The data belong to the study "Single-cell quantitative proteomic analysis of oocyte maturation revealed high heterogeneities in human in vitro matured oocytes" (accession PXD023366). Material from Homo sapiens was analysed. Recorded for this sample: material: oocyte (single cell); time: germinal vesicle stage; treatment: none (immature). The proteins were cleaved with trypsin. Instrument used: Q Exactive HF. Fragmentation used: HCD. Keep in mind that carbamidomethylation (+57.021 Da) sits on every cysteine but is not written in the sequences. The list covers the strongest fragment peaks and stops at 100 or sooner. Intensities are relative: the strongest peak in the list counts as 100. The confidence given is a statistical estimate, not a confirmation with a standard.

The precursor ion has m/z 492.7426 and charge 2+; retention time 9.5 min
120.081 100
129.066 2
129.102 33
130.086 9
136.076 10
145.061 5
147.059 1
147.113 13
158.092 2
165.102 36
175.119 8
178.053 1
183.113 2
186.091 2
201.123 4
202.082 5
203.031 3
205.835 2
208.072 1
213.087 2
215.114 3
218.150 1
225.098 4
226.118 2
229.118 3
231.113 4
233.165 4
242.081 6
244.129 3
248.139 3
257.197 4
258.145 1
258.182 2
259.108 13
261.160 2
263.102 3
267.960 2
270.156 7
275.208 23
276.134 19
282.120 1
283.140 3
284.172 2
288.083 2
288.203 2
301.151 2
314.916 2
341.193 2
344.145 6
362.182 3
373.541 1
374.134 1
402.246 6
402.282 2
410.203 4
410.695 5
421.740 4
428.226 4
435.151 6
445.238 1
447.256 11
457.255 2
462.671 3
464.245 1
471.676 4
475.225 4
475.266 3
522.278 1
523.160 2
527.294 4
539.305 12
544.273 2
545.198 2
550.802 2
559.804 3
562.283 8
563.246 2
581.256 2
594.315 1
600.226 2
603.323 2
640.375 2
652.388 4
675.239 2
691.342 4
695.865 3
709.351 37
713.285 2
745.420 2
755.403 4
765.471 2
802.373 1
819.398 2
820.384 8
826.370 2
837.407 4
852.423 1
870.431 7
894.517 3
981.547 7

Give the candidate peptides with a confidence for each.
* FQFDGDKK | 99%

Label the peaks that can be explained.
mz,ion
120.081,imm F
129.102,y1-H2O
130.086,y1-NH3
147.113,y1
244.129,int(DK)
248.139,a2
257.197,y2-H2O
258.182,y2-NH3
259.108,b2-NH3
263.102,int(FD)
275.208,y2
276.134,b2
288.083,int(DGD)
301.151,int(GDK)
410.203,y7-H2O^2
410.695,y7-NH3^2
435.151,int(FDGD)
447.256,y4
544.273,y5-H2O
562.283,y5
691.342,y6-H2O
709.351,y6
819.398,y7-H2O
820.384,y7-NH3
837.407,y7

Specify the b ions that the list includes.
b2.

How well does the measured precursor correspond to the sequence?
Compared with the calculated m/z (492.7429), the error amounts to -0.6 ppm.

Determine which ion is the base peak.
m/z 120.081 = imm F; the immonium ion of phenylalanine.